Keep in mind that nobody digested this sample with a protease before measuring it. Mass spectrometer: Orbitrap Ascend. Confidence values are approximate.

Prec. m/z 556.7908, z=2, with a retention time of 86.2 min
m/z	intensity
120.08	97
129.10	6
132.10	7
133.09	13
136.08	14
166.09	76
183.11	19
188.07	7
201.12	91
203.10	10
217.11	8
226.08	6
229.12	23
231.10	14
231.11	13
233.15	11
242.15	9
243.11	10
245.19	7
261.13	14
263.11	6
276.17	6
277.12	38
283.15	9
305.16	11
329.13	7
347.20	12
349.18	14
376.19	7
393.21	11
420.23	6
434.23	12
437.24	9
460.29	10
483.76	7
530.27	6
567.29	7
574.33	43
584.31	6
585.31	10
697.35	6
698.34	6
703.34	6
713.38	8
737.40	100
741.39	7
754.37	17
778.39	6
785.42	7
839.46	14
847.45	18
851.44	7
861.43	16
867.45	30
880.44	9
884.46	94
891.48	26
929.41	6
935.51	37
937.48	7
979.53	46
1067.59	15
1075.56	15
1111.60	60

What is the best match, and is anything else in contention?
DLFYNIATR
ID confidence: secure, 99%

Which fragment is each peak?
120.08: immonium F
136.08: immonium Y
201.12: a2
229.12: b2
276.17: y2
347.20: y3
376.19: b3
460.29: y4
574.33: y5
737.40: y6
884.46: y7
979.53: y8-H2O

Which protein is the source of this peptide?
DNA mismatch repair protein Mlh1 (MLH1, P40692), residues 154 to 162.

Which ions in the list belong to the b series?
b2 and b3.